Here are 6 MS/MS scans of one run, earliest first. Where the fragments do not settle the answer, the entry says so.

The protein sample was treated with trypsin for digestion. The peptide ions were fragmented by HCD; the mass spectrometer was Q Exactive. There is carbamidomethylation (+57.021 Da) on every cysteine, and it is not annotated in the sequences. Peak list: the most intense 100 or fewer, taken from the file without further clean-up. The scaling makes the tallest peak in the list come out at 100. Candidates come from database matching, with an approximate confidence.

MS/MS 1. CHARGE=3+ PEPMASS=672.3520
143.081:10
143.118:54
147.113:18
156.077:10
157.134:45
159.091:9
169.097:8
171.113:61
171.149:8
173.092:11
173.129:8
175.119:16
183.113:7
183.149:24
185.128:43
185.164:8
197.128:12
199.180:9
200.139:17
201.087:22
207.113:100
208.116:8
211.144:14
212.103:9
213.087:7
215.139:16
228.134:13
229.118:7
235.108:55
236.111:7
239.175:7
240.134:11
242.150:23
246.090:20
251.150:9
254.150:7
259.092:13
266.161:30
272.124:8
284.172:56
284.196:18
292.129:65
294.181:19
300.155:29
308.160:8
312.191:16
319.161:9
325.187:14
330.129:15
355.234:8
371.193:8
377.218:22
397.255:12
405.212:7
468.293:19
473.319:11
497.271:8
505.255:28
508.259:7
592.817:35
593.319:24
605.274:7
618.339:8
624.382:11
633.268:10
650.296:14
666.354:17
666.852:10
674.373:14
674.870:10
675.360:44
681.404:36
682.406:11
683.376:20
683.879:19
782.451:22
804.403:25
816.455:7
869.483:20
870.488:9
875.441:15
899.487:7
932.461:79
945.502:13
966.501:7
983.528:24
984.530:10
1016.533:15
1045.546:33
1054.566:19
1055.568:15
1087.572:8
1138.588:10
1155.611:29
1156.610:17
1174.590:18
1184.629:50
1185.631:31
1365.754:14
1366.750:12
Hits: unassigned

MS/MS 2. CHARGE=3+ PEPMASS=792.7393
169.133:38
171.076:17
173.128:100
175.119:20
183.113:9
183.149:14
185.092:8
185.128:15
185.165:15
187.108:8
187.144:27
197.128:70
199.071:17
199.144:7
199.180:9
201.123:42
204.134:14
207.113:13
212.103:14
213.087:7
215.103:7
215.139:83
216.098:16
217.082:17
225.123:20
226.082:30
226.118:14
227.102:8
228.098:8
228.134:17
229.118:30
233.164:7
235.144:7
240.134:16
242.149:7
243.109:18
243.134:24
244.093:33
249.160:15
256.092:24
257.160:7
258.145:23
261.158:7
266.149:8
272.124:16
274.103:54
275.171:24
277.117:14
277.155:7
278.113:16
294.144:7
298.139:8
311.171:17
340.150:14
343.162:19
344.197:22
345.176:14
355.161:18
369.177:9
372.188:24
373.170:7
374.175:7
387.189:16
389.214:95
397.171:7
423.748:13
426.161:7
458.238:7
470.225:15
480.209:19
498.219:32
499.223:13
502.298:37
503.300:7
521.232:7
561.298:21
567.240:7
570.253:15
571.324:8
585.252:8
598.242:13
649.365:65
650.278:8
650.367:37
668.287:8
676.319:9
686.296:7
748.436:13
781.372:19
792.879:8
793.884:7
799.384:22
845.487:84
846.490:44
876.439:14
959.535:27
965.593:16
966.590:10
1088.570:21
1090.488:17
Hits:
1) EIN(deam)GTSTITGDVVENPVFINQK - strong, 90%
Interpreted peaks: {"215.139": "a2", "225.123": "b2-H2O", "243.134": "b2", "256.092": "internal N(deam)GT-H2O", "257.160": "y2-H2O", "258.145": "y2-NH3", "272.124": "internal GDV", "274.103": "internal N(deam)GT", "275.171": "y2", "311.171": "internal NPV", "340.150": "b3-H2O", "343.162": "internal VEN", "344.197": "internal PVF", "372.188": "y3-NH3", "373.170": "internal TGDV", "387.189": "internal IN(deam)GT", "389.214": "y3", "397.171": "b4-H2O", "458.238": "internal NPVF", "498.219": "b5-H2O", "499.223": "b5-H2O iso1", "502.298": "y4", "503.300": "y4 iso1", "571.324": "internal PVFIN", "585.252": "b6-H2O", "649.365": "y5", "650.367": "y5 iso1", "686.296": "b7-H2O", "748.436": "y6", "799.384": "b8-H2O", "845.487": "y7", "846.490": "y7 iso1", "959.535": "y8", "1088.570": "y9", "1090.488": "b11"}

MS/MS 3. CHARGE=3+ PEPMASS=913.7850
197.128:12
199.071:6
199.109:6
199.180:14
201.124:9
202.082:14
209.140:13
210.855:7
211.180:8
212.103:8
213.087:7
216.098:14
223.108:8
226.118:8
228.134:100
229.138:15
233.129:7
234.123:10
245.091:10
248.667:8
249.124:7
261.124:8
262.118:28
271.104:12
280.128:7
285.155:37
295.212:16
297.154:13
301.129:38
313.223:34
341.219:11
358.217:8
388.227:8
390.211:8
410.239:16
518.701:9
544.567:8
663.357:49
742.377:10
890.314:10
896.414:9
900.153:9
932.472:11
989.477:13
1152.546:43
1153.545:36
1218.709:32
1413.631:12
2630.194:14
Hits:
1) GLGINFSQTFGIDHVYGGPDFQNVR picked at isotope +1 - strong, 85%
2) something else - very weak, 15%
Interpreted peaks: {"212.103": "internal GGP", "228.134": "b3", "229.138": "b3 iso1", "285.155": "internal GIN", "313.223": "a4", "341.219": "b4", "388.227": "y3", "663.357": "y5", "932.472": "y8", "989.477": "y9", "1152.546": "y10", "1153.545": "y10 iso1"}

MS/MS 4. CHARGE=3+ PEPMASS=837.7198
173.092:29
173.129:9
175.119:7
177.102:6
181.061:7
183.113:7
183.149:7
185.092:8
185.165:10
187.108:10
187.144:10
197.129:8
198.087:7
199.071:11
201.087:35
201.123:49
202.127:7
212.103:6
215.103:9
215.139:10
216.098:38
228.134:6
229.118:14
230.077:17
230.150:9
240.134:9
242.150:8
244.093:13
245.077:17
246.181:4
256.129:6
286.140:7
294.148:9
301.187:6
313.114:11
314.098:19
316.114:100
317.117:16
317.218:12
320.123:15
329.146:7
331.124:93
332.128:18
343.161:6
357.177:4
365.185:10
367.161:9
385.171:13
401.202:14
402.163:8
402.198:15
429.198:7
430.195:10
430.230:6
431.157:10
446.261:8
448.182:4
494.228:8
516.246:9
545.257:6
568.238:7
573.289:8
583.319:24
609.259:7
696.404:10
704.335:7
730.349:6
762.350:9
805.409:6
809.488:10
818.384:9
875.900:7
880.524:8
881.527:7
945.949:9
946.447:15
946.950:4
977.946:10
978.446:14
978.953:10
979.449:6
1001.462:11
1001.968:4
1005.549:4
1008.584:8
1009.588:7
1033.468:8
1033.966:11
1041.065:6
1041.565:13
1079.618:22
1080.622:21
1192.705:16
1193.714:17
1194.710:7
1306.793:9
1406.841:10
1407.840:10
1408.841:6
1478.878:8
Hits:
1) AEDIQGFDIDSSINHFLDEAM(ox)K - moderate, 75%
2) AEDIQGFDIDSSINHFLDESMK - very weak, 25%
Another sequence also explains some of the peaks.
Interpreted peaks (best match): {"173.092": "a2", "201.087": "b2", "230.150": "y2-CH4SO", "294.148": "y2", "301.187": "y3-CH4SO", "316.114": "b3", "317.117": "b3 iso1", "320.123": "internal GFD", "357.177": "internal DIQ", "365.185": "y3", "401.202": "a4", "402.198": "internal SSIN", "429.198": "b4", "430.230": "y4-CH4SO", "448.182": "internal QGFD", "494.228": "y4", "545.257": "y5-CH4SO", "609.259": "y5", "704.335": "y12++", "805.409": "y7-CH4SO", "818.384": "y14++", "875.900": "y15++", "945.949": "y17-CH4SO++", "946.447": "y17-CH4SO++ iso1", "946.950": "y17-CH4SO++ iso2", "977.946": "y17++", "978.446": "y17++ iso1", "978.953": "y17++ iso2", "979.449": "y17++ iso3", "1033.468": "y18-NH3++", "1033.966": "y18-NH3++ iso1"}

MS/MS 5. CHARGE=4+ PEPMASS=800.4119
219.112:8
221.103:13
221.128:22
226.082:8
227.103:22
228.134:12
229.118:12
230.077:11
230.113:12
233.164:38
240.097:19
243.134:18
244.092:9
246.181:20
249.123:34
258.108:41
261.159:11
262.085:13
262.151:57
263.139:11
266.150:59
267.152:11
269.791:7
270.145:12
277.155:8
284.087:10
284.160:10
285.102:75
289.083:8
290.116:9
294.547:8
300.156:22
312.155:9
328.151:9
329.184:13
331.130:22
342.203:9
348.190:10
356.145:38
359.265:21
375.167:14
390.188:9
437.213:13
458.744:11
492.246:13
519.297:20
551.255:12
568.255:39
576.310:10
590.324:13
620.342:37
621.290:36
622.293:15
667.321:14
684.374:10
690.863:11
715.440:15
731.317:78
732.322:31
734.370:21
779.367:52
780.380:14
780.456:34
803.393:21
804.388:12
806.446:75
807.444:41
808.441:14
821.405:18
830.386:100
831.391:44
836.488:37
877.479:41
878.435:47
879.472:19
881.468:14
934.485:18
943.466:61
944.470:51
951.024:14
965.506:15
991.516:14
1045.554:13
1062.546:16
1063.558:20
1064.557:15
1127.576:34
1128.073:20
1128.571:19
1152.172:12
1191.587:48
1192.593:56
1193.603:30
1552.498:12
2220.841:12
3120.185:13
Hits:
1) HM(ox)PSVYVLPPAPEELSLQEWASVTCLVK picked at isotope +2 - strong, 90%
Interpreted peaks: {"221.103": "b2-CH4SO", "246.181": "y2", "266.150": "internal PPA", "267.152": "internal PPA iso1", "284.160": "internal PSV", "285.102": "b2", "329.184": "internal SLQ", "356.145": "internal PEE", "359.265": "y3", "375.167": "internal TCL", "492.246": "internal PPAPE", "519.297": "y4", "568.255": "b5", "620.342": "y5", "621.290": "internal PPAPEE", "622.293": "internal PPAPEE iso1", "667.321": "b6-CH4SO", "731.317": "b6", "732.322": "b6 iso1", "806.446": "y7", "807.444": "y7 iso1", "808.441": "y7 iso2", "830.386": "b7", "831.391": "b7 iso1", "877.479": "y8", "879.472": "b8-CH4SO", "943.466": "b8", "944.470": "b8 iso1", "1045.554": "y9-H2O", "1063.558": "y9", "1064.557": "y9 iso1", "1127.576": "y20++", "1128.073": "y20++ iso1", "1128.571": "y20++ iso2", "1192.593": "y10", "1193.603": "y10 iso1"}

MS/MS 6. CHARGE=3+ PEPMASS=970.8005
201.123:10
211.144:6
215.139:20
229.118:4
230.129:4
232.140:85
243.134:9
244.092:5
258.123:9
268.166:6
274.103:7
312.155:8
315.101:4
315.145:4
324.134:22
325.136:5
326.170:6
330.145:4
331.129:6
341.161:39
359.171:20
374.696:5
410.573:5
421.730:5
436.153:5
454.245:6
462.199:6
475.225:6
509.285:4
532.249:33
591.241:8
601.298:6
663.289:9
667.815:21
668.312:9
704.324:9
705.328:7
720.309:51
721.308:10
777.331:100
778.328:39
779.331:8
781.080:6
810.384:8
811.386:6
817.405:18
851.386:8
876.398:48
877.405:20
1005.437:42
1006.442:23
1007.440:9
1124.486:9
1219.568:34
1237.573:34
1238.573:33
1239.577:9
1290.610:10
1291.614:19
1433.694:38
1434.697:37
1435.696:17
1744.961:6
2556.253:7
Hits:
1) IPSYNELFTGDPVWATLEVGGMGQDGR picked at isotope +1 - very strong, 99%
Interpreted peaks: {"201.123": "internal EV-CO", "211.144": "b2", "215.139": "internal TL", "229.118": "internal EV", "230.129": "internal WA-CO", "232.140": "y2", "243.134": "internal EL", "244.092": "internal NE", "258.123": "internal WA", "274.103": "internal TGD", "312.155": "internal DPV", "341.161": "internal WAT-H2O", "359.171": "internal WAT", "454.245": "internal PVWA", "462.199": "internal PSYN", "475.225": "y4", "532.249": "y5", "591.241": "internal PSYNE", "663.289": "y6", "704.324": "b6", "705.328": "b6 iso1", "720.309": "y7", "721.308": "y7 iso1", "777.331": "y8", "778.328": "y8 iso1", "779.331": "y8 iso2", "817.405": "b7", "876.398": "y9", "877.405": "y9 iso1", "1005.437": "y10", "1006.442": "y10 iso1", "1007.440": "y10 iso2", "1219.568": "y12", "1237.573": "b11", "1238.573": "b11 iso1", "1239.577": "b11 iso2", "1290.610": "y13", "1291.614": "y13 iso1", "1433.694": "b13", "1434.697": "b13 iso1", "1435.696": "b13 iso2"}